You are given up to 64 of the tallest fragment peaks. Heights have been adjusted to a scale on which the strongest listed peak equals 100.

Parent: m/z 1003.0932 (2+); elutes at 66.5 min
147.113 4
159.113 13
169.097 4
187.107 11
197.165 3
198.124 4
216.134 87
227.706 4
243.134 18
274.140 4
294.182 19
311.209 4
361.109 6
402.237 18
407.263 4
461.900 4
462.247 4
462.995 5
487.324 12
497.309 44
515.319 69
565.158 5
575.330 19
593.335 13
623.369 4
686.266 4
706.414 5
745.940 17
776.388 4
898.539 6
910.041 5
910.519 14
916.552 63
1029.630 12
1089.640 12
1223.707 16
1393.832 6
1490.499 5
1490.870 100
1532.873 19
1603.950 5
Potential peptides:
  SVSKLPGLGHIPIIGELFK (prob. 0.99)
Intensity explained: 88%; Bond coverage: 13 of 18; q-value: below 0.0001; Species: Myxococcus xanthus; Order not shown by the fragments: S1-V2, G7-L8, G9-H10, P12-I13, G15-E16
Peak annotations: [(147.11, "y1"), (159.11, "a2"), (169.10, "b2-H2O"), (187.11, "b2"), (198.12, "internal SK-H2O"), (216.13, "internal SK"), (243.13, "internal EL"), (274.14, "b3"), (294.18, "y2"), (402.24, "b4"), (407.26, "y3"), (462.25, "internal PGLGH"), (487.32, "a5"), (497.31, "b5-H2O"), (515.32, "b5"), (575.33, "y5-H2O"), (593.34, "y5"), (706.41, "y6"), (745.94, "y14^2+"), (898.54, "y8-H2O"), (910.04, "y17^2+"), (916.55, "y8"), (1029.63, "y9"), (1089.64, "b11"), (1223.71, "y11"), (1393.83, "y13"), (1490.87, "y14"), (1603.95, "y15")]

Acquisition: Species of origin: Myxococcus xanthus DK 1622. Sample details: strain: DK1622 derivative. Protein digestion was performed with trypsin. Mass spectrometer used: Q Exactive.